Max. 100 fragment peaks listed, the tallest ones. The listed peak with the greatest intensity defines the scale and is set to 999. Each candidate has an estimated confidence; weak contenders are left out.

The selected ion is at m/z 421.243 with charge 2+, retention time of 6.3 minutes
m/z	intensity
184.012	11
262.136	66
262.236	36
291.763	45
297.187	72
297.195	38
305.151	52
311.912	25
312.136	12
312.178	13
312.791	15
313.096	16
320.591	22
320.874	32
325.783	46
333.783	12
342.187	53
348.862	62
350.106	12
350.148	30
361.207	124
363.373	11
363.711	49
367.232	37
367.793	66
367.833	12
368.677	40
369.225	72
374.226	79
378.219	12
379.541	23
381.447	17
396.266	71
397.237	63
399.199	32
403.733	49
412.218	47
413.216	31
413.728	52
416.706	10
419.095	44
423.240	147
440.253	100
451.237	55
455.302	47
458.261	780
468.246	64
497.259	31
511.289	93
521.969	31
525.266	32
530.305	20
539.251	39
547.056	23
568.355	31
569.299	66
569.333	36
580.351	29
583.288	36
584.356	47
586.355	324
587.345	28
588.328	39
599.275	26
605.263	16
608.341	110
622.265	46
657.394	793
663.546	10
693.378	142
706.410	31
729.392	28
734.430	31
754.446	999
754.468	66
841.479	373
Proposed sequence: SPAKPVDK
Estimated probability: 99%
Chemical formula: C37H64N10O12
Calculated mass: 840.4705 Da
Backbone bonds with an ion: 6 of 7
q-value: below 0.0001
Organism: Caulobacter vibrioides
Observed mass: 840.471 Da
Residues whose order the peaks leave open: D7-K8
Marked peaks: 262.136 y2, 361.207 y3, 440.253 y4-H2O, 458.261 y4, 569.333 y5-NH3, 580.351 b6, 586.355 y5, 608.341 PAKPVD internal, 657.394 y6, 754.446 y7, 841.479 precursor

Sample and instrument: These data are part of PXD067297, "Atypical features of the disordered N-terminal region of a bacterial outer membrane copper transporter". The sample comes from Caulobacter vibrioides NA1000. Digested with trypsin. Measurements were performed with timsTOF Pro as the instrument.